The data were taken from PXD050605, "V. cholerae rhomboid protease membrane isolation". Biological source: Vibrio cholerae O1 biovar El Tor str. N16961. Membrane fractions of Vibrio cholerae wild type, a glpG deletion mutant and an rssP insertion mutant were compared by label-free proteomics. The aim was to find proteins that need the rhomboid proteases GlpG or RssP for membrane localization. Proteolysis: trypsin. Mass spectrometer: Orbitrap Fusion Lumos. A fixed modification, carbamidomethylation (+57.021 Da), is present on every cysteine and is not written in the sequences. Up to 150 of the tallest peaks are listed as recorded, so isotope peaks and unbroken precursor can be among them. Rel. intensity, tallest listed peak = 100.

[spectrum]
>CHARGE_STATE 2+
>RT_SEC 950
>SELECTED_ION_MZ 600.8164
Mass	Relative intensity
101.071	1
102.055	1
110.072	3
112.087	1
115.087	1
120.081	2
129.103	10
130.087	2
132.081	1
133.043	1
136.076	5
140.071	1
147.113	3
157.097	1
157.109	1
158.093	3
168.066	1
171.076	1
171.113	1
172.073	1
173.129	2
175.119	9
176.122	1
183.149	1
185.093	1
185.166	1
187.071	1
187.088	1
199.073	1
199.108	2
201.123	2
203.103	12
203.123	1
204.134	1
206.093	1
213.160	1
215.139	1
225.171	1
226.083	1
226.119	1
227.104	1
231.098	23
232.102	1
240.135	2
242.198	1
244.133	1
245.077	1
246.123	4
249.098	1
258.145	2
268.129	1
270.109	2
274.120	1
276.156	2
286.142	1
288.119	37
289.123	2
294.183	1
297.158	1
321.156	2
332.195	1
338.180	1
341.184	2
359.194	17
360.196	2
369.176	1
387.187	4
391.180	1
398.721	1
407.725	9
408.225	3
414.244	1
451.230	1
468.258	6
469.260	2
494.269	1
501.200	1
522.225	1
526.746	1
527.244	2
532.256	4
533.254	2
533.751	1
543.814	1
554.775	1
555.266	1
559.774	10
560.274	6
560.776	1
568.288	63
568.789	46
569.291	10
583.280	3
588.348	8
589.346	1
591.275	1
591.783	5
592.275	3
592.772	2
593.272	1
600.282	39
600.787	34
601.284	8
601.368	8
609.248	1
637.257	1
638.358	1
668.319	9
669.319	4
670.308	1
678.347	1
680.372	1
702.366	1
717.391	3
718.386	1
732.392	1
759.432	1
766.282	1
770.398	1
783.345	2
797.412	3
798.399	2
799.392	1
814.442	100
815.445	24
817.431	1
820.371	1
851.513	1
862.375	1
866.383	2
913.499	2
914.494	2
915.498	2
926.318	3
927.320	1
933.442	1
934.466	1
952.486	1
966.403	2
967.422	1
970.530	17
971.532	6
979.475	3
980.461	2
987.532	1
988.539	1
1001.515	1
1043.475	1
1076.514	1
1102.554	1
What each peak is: y1 175.119 | y5 588.348 | y6 717.391 | y7 814.442 | y7++ 407.725 | y9 970.530 | b2 231.098 | b3 288.119 | b4 387.187 | y1-H2O 157.109 | y1-NH3 158.093 | y7-NH3 797.412 | y7-H2O++ 398.721 | b3-H2O 270.109 | b4-H2O 369.176 | a2 203.103 | a4 359.194 | int. GV-CO 129.103 | int. GV 157.097 | int. VI-CO 185.166 | int. EG 187.071 | int. PE-CO 199.108 | int. VI 213.160 | int. PE 227.104 | int. EGV-H2O 268.129 | int. EGV 286.142 | int. PESNV 527.244 | Imm-E 102.055 | Imm-R-NH3 112.087 | y1 isotope 176.122 | b2 isotope 232.102 | b3 isotope 289.123 | a4 isotope 360.196 | y7++ isotope 408.225 | y5 isotope 589.346 | y7 isotope 815.445 | y9 isotope 971.532
Suggested sequence: TEGVPESNVIR
Confidence: high
Could also be: none
Error: +3.0 ppm; Cleavages seen: 6 of 10; Precursor neutral mass: 1199.618 Da